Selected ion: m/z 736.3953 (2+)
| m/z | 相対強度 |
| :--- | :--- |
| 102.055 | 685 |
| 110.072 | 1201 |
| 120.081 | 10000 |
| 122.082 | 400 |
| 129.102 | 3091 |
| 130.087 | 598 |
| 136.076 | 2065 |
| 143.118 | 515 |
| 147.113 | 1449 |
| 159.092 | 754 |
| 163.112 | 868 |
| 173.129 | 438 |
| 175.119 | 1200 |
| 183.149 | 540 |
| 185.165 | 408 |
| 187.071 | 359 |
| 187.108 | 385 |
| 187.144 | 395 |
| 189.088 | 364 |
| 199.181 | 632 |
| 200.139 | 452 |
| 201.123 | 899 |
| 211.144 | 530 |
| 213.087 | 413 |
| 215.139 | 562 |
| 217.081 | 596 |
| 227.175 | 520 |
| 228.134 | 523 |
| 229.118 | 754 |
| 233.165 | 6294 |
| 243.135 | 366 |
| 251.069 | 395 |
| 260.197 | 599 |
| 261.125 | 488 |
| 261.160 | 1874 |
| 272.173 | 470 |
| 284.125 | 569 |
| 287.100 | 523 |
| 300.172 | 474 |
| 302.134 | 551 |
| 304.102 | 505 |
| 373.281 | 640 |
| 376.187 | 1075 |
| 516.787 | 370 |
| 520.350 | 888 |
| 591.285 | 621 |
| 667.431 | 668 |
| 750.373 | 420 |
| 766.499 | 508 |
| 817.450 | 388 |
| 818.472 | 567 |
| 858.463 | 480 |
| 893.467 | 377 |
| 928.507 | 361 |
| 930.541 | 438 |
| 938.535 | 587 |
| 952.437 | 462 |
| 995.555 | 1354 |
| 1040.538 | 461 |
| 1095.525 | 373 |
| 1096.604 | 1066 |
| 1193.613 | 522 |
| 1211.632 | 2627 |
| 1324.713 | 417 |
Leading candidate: FLDTGGDVFFLLK
Confidence in the match: 0.99
Error: +0.1 ppm; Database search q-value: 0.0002; Neutral mass: 1470.776 Da
Fragment annotation:
120.081 immonium F
129.102 y1-H2O
130.087 y1-NH3
147.113 y1
189.088 int. DT-CO
199.181 int. LL-CO
201.123 int. LD-CO
217.081 int. DT
227.175 int. LL
229.118 int. LD
233.165 a2
260.197 y2
261.160 b2
373.281 y3
376.187 b3
520.350 y4
591.285 b6
938.535 y8
952.437 b9
995.555 y9
1096.604 y10
1193.613 y11-H2O
1211.632 y11
1324.713 y12

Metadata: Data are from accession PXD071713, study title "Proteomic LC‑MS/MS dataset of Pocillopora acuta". The origin of the sample is Pocillopora acuta. Experimental condition: material: whole larvae (pool of 10); time: stage 4 settler. Enzyme: trypsin. Acquired on Q Exactive HF with HCD.